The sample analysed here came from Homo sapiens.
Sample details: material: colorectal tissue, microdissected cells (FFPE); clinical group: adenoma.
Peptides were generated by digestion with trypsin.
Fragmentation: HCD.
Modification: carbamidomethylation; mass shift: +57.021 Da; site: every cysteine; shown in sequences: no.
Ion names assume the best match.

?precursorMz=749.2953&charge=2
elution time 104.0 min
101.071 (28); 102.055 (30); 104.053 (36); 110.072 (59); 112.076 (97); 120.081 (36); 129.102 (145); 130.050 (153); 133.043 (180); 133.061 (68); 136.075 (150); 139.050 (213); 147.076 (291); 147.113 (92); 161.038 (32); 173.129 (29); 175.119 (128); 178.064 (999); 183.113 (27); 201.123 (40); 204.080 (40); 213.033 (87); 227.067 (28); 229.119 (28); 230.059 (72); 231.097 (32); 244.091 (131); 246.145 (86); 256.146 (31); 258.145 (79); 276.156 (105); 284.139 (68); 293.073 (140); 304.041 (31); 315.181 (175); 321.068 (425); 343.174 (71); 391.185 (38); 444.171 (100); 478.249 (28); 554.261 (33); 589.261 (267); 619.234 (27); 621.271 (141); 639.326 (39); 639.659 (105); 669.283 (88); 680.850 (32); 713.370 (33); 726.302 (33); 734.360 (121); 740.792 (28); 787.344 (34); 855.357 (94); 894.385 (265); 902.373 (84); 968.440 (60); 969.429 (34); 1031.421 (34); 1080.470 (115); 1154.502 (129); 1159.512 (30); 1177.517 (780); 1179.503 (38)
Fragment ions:
y1	147.11
y2	276.16
y3	391.19
y5	621.27
y6	734.36
y7	894.39
y8	1080.47
y9	1177.52
y9²⁺	589.26
y10²⁺	669.28
b2	321.07
y1-H2O	129.10
y2-H2O	258.15
y9-H2O	1159.51
a1	133.04
a2	293.07
prec-NH3²⁺	740.79
CPW internal	444.17
PWCLTE internal	787.34
E immonium	102.06
Candidates:
  CCPWCLTEDEK | very strong, 99%
Modifications: only the fixed ones
Molecular formula: C61H92N16O22S3
Calculated mass: 1496.5734 Da
Explained intensity: 44%
Backbone bonds with an ion: 9 of 10
Protein: Guanine nucleotide-binding protein subunit alpha-15 (GNA15, P30679)
Residues: 9-19